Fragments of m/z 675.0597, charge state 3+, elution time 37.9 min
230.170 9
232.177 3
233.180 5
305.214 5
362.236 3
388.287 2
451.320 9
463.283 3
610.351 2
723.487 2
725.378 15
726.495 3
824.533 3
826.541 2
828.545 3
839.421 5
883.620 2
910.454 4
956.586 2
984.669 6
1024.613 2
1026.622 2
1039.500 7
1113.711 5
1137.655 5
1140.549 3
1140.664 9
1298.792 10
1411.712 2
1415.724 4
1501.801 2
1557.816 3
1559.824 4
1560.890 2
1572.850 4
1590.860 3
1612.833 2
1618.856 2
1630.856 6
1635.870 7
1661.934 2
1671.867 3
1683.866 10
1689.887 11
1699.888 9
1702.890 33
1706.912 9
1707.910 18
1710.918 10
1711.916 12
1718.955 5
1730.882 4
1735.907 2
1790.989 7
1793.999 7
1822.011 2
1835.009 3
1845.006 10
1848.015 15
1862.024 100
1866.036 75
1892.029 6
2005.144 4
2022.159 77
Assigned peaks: 451.320 y1 +K[TMTpro], 883.620 y2 +K[TMTpro], 984.669 y3 +T, 1113.711 y4 +E, 1298.792 y6 +NA, 1560.890 y8 +FD, 1661.934 y9 +T, 362.236 b1 +[TMTpro]-G, 463.283 b2 +T, 610.351 b3 +F, 725.378 b4 +D, 839.421 b5 +N, 910.454 b6 +A, 1039.500 b7 +E, 1140.549 b8 +T, 1572.850 b9 +K[TMTpro], 305.214 intact tag
Candidate: [TMTpro]-GTFDNAETK[TMTpro]K[TMTpro]
Probability: 90%
Also possible: none close
Modifications: a TMTpro tag on the N-terminus, a TMTpro tag on K9 and a TMTpro tag on K10
Formula: C71[13C]21H150N16[15N]6O27
Mass error: +0.3 ppm
Bond coverage: 9 of 9
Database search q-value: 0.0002
Neutral mass: 2022.157 Da
Residues the ladder does not order: none

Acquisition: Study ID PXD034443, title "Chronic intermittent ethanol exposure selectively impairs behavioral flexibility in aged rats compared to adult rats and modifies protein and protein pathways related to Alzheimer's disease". Source organism: Rattus norvegicus. Conditions of this sample: material: hippocampus; time: aged (70 weeks old at start); tmt mix: ethanol gavage and water gavage rats; fraction: 17. Enzyme used for proteolysis: trypsin. Source instrument: Q Exactive HF.